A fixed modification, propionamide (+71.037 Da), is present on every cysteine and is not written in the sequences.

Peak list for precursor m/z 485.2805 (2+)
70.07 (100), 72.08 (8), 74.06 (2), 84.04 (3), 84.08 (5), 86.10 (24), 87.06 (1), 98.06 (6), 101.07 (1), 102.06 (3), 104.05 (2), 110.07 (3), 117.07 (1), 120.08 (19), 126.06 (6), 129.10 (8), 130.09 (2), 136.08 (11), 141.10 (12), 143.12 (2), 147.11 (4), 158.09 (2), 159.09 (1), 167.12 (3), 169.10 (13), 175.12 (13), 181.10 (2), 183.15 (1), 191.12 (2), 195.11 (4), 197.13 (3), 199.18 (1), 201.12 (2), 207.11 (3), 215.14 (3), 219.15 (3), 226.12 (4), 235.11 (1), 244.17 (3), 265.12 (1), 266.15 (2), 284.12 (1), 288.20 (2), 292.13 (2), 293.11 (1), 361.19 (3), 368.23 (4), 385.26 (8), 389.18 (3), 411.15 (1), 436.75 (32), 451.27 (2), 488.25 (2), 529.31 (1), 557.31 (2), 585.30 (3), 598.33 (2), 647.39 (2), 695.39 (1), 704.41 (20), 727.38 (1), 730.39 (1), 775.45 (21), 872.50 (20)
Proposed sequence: PPAGYVPIR [99%]
Theoretical neutral mass: 968.5444 Da | Backbone bonds with an ion: 7 of 8 | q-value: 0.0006 | Protein match: Splicing factor 3B subunit 1 (SF3B1, O75533) | Position in protein: 417-425 | Observed mass: 968.546 Da | Order not shown by the fragments: Y5-V6
Peaks accounted for: [(70.07, "imm. P"), (72.08, "imm. V"), (86.10, "imm. L/I"), (136.08, "imm. Y"), (141.10, "internal PA-28"), (158.09, "y(1)-17"), (167.12, "a(2)"), (169.10, "internal PA"), (175.12, "y(1)"), (195.11, "b(2)"), (197.13, "internal VP"), (226.12, "internal PAG"), (266.15, "b(3)"), (288.20, "y(2)"), (292.13, "internal AGY"), (368.23, "y(3)-17"), (385.26, "y(3)"), (389.18, "internal PAGY"), (436.75, "y(8)(2+)"), (488.25, "internal PAGYV"), (557.31, "a(6)"), (585.30, "b(6)"), (647.39, "y(5)"), (704.41, "y(6)"), (775.45, "y(7)"), (872.50, "y(8)")]

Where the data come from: Species of origin: Homo sapiens. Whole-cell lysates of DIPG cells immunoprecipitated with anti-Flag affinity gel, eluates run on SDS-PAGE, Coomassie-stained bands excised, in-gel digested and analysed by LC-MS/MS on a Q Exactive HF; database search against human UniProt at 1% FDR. Sample details: material: anti-Flag immunoprecipitate from whole-cell lysate; extract: Flag affinity pull-down, SDS-PAGE gel bands. The peptides come from proteins digested with trypsin. Which instrument and fragmentation? Q Exactive HF and HCD.